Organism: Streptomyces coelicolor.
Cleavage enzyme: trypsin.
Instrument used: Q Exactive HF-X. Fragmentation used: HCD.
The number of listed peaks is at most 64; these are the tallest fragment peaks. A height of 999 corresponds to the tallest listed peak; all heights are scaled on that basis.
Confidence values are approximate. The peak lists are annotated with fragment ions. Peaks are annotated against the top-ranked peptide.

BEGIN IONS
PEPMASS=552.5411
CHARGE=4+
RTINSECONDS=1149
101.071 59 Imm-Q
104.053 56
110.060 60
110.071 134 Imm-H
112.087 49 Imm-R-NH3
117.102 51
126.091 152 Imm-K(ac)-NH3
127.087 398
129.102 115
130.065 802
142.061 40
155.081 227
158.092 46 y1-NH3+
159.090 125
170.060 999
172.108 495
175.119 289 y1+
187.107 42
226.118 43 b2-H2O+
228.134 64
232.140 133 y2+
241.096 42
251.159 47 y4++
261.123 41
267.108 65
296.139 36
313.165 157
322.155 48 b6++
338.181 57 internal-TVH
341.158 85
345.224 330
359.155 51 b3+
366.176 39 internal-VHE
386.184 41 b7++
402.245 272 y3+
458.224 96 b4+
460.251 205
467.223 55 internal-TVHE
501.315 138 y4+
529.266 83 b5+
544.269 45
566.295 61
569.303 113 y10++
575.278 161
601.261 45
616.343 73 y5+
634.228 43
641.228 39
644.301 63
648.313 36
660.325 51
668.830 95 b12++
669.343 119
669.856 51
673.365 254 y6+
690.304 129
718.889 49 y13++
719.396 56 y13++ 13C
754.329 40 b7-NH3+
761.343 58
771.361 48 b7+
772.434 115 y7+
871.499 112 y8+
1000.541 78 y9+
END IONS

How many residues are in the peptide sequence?
Its length is 20 residues.

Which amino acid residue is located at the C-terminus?
Arginine, symbol R.

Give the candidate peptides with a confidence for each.
DKDVANQVTVHEVVGDVK(ac)GR, 99%

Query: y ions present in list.
y1, y2, y3, y4, y5, y6, y7, y8, y9, y10 and y13.

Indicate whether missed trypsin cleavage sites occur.
1 altogether: after K2.